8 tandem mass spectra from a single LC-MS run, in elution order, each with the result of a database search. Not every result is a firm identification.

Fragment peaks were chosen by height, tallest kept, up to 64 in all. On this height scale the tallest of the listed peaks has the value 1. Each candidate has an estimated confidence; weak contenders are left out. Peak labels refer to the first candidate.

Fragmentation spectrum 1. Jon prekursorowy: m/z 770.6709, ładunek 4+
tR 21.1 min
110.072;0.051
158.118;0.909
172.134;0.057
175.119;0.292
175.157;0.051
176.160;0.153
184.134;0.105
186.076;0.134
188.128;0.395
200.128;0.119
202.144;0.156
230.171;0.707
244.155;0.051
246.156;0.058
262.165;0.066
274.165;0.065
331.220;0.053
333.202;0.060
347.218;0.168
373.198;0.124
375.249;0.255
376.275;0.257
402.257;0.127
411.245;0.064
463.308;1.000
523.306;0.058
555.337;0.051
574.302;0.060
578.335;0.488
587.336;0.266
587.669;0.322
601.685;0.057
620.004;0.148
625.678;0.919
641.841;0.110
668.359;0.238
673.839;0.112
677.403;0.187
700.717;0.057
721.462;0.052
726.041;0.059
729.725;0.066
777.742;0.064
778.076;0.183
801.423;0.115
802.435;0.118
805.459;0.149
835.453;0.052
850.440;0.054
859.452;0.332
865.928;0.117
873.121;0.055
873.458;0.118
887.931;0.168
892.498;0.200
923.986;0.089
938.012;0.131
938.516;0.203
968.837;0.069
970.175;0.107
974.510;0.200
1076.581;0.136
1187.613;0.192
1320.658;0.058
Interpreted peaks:
intact tag: 230.17
b1: 331.22
y1: 376.28
y2: 463.31
b5++: 523.31
b3: 574.30
y3: 578.34
b10+++: 587.34
b10+++ isotope: 587.67
b11+++: 625.68
b12+++: 668.36
y4: 677.40
b13+++: 700.72
b14+++: 729.73
b16+++: 777.74
b16+++ isotope: 778.08
b17+++: 801.42
y6: 805.46
y7: 892.50
b11++: 938.01
b11++ isotope: 938.52
y9: 1076.58
y10-NH3: 1187.61
Proposed sequence: (tmt)-TNENK(tmt)GQGK(tmt)DDQPSSGAVDSK(tmt) with an M+1 precursor - almost certain, 98%
Calculated monoisotopic mass: 3077.6401 Da
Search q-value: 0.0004
Observed mass: 3078.654 Da (M+1 peak)

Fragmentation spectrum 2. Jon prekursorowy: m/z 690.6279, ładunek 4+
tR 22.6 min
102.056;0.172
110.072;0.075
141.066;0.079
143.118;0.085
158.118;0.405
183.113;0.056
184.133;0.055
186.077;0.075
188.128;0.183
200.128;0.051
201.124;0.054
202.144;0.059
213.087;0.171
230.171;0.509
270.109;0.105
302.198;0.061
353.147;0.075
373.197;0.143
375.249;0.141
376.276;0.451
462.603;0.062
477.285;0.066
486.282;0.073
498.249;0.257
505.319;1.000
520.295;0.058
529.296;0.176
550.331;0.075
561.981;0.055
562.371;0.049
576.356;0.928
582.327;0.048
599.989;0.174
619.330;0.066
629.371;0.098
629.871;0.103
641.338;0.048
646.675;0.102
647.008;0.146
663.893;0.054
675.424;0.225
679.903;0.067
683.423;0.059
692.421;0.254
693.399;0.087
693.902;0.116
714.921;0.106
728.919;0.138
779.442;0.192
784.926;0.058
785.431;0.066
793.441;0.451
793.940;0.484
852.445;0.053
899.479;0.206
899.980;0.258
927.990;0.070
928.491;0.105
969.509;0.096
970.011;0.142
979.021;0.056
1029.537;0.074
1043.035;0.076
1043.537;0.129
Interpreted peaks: -
Proposed sequence: unknown
Observed mass: 2758.482 Da

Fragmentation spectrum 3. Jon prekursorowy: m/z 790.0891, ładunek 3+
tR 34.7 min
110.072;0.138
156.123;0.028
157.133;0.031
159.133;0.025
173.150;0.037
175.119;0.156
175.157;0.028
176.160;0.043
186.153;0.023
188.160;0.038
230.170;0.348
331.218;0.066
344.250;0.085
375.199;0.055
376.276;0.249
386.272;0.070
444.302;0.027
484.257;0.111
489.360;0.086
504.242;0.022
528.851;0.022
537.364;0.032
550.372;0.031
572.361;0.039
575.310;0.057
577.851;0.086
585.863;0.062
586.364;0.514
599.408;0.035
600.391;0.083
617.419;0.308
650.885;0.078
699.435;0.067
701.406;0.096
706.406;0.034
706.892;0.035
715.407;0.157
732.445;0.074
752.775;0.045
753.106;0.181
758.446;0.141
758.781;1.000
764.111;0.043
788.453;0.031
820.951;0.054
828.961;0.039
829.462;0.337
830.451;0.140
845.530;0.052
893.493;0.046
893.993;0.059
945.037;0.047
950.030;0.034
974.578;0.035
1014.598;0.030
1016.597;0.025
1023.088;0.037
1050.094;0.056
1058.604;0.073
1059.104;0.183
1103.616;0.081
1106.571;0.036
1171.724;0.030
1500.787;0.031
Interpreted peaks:
imm H: 110.07
y1: 175.12
intact tag: 230.17
b1: 331.22
y3: 375.20
b2: 444.30
b6++: 484.26
y4: 504.24
b3: 572.36
b8-H2O++: 575.31
b4: 701.41
b5: 830.45
Proposed sequence: (tmt)-TLQEEHVTVAQLREEAER with an M+1 precursor - highly likely, 90%
Calculated monoisotopic mass: 2366.2393 Da
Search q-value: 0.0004
Observed mass: 2367.245 Da (M+1 peak)

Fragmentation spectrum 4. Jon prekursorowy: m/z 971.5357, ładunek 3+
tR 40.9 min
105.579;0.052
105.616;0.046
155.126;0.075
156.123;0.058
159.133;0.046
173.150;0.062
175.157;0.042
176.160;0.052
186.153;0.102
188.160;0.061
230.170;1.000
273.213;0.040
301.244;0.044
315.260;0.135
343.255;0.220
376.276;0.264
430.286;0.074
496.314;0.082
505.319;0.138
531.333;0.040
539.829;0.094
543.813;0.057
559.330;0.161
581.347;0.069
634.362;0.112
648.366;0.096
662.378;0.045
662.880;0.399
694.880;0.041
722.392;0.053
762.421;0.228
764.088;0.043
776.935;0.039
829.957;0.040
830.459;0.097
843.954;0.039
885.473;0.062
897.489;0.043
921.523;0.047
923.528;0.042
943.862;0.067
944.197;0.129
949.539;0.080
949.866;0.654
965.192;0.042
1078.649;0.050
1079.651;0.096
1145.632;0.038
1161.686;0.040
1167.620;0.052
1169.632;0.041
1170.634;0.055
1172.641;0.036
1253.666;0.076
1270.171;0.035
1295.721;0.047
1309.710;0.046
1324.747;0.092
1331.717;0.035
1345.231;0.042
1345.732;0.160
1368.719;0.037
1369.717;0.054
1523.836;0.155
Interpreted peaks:
intact tag: 230.17
a1: 315.26
b1: 343.26
y1: 376.28
b2: 430.29
y4++: 496.31
y2: 505.32
a3: 531.33
y5++: 539.83
b3: 559.33
y3: 634.36
b7++: 648.37
y7-CH4SO++: 662.88
y7++: 694.88
b4: 722.39
b9++: 762.42
b10++: 843.95
parent-CH4SO+++: 949.87
parent-H2O+++: 965.19
y5: 1078.65
b5: 1079.65
y6-CH4SO: 1161.69
b7: 1295.72
y7-CH4SO: 1324.75
b9: 1523.84
Proposed sequence: (tmt)-LSEYK(tmt)SELDYM(ox)SK(tmt)EEK(tmt) with an M+1 precursor - almost certain, 99%
Calculated monoisotopic mass: 2910.5708 Da
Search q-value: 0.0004
Observed mass: 2911.585 Da (M+1 peak)

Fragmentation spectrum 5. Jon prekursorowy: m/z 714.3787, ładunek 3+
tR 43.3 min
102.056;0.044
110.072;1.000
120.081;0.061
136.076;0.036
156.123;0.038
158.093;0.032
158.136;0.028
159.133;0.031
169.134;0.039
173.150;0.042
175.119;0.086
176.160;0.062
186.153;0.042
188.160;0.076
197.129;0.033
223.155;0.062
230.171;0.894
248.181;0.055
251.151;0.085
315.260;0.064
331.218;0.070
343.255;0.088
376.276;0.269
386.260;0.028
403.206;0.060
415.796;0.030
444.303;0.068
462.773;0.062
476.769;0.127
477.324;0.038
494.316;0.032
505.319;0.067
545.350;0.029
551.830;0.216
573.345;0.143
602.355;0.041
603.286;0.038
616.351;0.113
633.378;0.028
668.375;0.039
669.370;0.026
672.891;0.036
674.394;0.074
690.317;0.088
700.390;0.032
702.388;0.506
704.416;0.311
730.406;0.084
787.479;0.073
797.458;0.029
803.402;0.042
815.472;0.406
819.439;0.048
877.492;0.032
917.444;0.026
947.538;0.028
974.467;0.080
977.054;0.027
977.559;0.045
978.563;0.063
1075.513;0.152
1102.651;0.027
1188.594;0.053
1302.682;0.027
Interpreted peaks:
imm E: 102.06
imm H: 110.07
y1-NH3: 158.09
y1: 175.12
int(LH-CO): 223.16
intact tag: 230.17
int(LH): 251.15
b1: 331.22
y3: 403.21
b2: 444.30
b6++: 476.77
a3: 545.35
b3: 573.35
y5: 603.29
b10++: 669.37
a4: 674.39
y6: 690.32
b4: 702.39
a5: 787.48
b5-H2O: 797.46
y7: 803.40
b5: 815.47
y8: 917.44
y9: 974.47
y10: 1075.51
y11: 1188.59
Proposed sequence: (tmt)-TLEELHLTGNLSAENNR with an M+1 precursor - almost certain, 99%
Calculated monoisotopic mass: 2139.1123 Da
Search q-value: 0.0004
Observed mass: 2140.114 Da (M+1 peak)

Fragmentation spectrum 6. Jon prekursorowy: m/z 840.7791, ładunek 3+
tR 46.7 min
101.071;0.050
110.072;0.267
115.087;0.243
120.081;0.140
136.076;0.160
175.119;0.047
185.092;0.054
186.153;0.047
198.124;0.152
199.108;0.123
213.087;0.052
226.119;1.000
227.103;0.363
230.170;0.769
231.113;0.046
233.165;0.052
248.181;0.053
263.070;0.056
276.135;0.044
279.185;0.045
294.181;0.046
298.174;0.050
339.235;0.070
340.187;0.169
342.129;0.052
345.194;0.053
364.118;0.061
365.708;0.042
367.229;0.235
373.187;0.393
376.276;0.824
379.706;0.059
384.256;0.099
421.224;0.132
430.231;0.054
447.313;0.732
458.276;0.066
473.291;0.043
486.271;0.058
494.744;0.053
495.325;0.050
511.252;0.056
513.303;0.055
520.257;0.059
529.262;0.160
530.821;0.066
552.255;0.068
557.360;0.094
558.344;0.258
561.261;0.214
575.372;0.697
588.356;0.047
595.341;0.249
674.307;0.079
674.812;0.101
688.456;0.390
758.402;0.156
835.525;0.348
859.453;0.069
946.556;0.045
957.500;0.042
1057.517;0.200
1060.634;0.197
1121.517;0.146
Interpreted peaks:
imm Q: 101.07
imm H: 110.07
imm F: 120.08
imm Y: 136.08
int(DP-CO): 185.09
int(PQ-CO): 198.12
int(PE-CO): 199.11
int(DP): 213.09
int(PQ): 226.12
int(PE): 227.10
intact tag: 230.17
int(M(ox)D): 263.07
int(QF): 276.14
b2++: 298.17
a1: 339.24
int(PEL): 340.19
int(DPE): 342.13
int(TM(ox)D): 364.12
b1: 367.23
int(PQF): 373.19
y1: 376.28
b3++: 379.71
b4-H2O++: 421.22
b4++: 430.23
y2: 447.31
int(LPQF): 486.27
b5-H2O++: 494.74
y7++: 530.82
b6-H2O++: 552.26
y3-H2O: 557.36
y3-NH3: 558.34
b6++: 561.26
y3: 575.37
b2: 595.34
b8++: 674.31
b8++ isotope: 674.81
y4: 688.46
b3: 758.40
y5: 835.53
b4: 859.45
y6-NH3: 946.56
b6-CH4SO: 1057.52
y7: 1060.63
b6: 1121.52
Proposed sequence: (tmt)-HK(succ)YTM(ox)DPELPQFIQAK(tmt) - highly likely, 90%
Calculated monoisotopic mass: 2519.3136 Da
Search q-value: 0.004
Observed mass: 2519.315 Da

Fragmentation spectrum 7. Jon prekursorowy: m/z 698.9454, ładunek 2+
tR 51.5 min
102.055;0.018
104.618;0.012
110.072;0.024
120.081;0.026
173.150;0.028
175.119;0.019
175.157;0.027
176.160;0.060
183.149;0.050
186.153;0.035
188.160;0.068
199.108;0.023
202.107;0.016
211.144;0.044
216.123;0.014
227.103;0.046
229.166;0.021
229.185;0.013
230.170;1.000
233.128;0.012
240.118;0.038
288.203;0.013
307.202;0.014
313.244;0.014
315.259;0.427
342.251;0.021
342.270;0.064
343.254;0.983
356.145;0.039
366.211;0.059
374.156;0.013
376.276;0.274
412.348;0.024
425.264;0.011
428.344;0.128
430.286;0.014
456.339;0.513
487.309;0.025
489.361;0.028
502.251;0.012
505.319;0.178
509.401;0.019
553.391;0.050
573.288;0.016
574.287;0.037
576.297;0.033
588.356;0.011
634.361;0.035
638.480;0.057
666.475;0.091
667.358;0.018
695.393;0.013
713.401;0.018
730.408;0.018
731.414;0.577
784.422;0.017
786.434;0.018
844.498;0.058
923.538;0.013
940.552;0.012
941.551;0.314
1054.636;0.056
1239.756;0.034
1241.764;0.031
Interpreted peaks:
imm E: 102.06
int(LP-CO): 183.15
int(PE-CO): 199.11
int(LP): 211.14
int(PE): 227.10
intact tag: 230.17
a1: 315.26
b1: 343.25
int(PEE): 356.15
y4++: 366.21
y1: 376.28
a2: 428.34
b2: 456.34
y2-H2O: 487.31
y2: 505.32
b3: 553.39
y3: 634.36
a4: 638.48
b4: 666.48
y4-H2O: 713.40
y4: 731.41
y5: 844.50
y6-H2O: 923.54
y6: 941.55
y7: 1054.64
Proposed sequence: (tmt)-LLPLPEEK(tmt) - almost certain, 99%
Calculated monoisotopic mass: 1395.8743 Da
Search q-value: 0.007
Observed mass: 1395.876 Da

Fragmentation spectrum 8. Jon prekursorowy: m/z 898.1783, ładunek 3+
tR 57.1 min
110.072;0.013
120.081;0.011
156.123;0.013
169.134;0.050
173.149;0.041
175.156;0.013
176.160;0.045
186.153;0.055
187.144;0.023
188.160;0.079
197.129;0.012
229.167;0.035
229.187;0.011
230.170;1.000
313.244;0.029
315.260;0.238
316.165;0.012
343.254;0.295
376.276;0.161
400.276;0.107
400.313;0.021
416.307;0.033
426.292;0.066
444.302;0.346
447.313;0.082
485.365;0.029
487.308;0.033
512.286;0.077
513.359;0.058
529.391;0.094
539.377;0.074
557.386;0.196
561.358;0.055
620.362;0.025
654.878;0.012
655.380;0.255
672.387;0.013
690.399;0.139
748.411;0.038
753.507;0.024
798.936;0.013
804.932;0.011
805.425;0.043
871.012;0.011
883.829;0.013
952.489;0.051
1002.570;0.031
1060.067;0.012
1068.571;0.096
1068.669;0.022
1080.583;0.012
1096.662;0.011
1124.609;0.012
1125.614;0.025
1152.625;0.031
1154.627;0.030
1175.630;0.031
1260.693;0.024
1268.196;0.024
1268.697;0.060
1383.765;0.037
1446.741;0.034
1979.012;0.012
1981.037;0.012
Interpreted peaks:
imm F: 120.08
int(PV-CO): 169.13
int(PV): 197.13
intact tag: 230.17
a1: 315.26
b1: 343.25
y1: 376.28
a2: 416.31
b2-H2O: 426.29
b2: 444.30
y2: 447.31
a3: 529.39
b3-H2O: 539.38
b3: 557.39
y3: 561.36
int(DK(tmt)F): 620.36
y7++: 655.38
y4-H2O: 672.39
y4: 690.40
y9++: 748.41
b5: 753.51
y10++: 798.94
y5: 805.43
b12++: 871.01
y6: 952.49
y15-NH3++: 1060.07
y15++: 1068.57
a8: 1068.67
b8: 1096.66
y17++: 1175.63
b11: 1383.77
Proposed sequence: (tmt)-ITLPVD(-h2o)FVTADK(tmt)FDENAK(tmt) - highly likely, 85%
Calculated monoisotopic mass: 2691.5092 Da
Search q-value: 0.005
Observed mass: 2691.513 Da

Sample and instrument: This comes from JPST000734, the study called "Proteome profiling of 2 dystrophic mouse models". Organism(s): Mus musculus. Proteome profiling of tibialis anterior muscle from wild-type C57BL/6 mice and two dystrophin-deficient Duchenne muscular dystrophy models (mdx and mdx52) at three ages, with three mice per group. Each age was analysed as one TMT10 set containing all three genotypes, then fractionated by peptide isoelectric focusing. enzyme=trypsin. The mass spectrometer used was Q Exactive, with HCD as the fragmentation method.